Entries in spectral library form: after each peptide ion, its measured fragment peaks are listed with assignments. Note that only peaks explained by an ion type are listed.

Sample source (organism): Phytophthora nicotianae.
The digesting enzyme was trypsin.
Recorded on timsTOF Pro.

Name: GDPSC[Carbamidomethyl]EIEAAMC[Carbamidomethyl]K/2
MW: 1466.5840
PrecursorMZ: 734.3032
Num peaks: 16
438.180 1 y3
499.158 1 b5-H2O
509.224 2 y4
517.178 2 b5
580.262 2 y5
646.229 1 b6
705.790 2 y12 2+
709.307 11 y6
759.295 2 b7
822.386 8 y7
888.357 2 b8
951.433 3 y8
1030.416 5 b10
1111.480 4 y9
1277.522 4 y11-H2O
1295.518 100 y11
Probability correct: 0.99

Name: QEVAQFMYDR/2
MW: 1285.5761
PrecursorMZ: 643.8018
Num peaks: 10
428.215 14 b4
453.207 18 y3
539.252 11 b5-NH3
731.321 69 y5
817.359 9 b7-NH3
859.380 83 y6
913.385 7 y7-NH3
930.416 100 y7
1012.448 5 y8-NH3
1029.482 40 y8
Probability correct: 0.99